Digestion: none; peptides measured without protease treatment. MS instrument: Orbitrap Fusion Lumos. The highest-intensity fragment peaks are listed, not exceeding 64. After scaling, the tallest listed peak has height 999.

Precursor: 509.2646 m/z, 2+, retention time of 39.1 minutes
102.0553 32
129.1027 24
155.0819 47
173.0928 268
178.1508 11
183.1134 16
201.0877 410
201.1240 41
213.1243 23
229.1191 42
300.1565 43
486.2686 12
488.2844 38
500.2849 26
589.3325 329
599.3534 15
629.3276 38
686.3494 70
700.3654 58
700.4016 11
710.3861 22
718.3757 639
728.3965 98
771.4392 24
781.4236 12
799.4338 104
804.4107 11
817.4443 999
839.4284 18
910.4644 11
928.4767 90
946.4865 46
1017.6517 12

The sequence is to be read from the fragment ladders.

Precursor m/z 509.2646 at 2+ works out to 1016.515 Da neutral mass.

y ladder from the C-terminus, baseline water + proton = 19.018:
y ion 488.2844: +469.2666 = an open gap
y ion 589.3325: +101.0481 = T
y ion 718.3757: +129.0432 = E
y ion 817.4443: +99.0686 = V
y ion 946.4865: +129.0422 = E
Going from the last y ion to the whole peptide (MH+): 71.04 = A

Here is the b series, read from the N-terminus and starting from a proton (1.007):
b2 201.0877: +200.0804 = maybe A + E, or C + P; order not shown
b3 300.1565: +99.0688 = V
b ion 686.3494: +386.1929 = an open gap
b ion 799.4338: +113.0844 = L/I
b ion 928.4767: +129.0429 = E
How far from the last b ion to MH+ minus water? 71.03 = A

The complement of y 488.2844 lies 156.10 from b 686.3494: R

The matching peptide is AEVETRIEA; 1016.514 Da is its calculated mass. Caveat: nothing in these steps tells L from I.

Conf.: high
Assigned peaks: 102.0553 imm E | 173.0928 a2 | 201.0877 b2 | 201.1240 EV-CO internal | 229.1191 EV internal | 300.1565 b3 | 486.2686 VETR internal | 488.2844 y4 | 500.2849 ETRI internal | 589.3325 y5 | 686.3494 b6 | 700.3654 y6-H2O | 718.3757 y6 | 771.4392 a7 | 781.4236 b7-H2O | 799.4338 b7 | 817.4443 y7 | 910.4644 b8-H2O | 928.4767 b8 | 946.4865 y8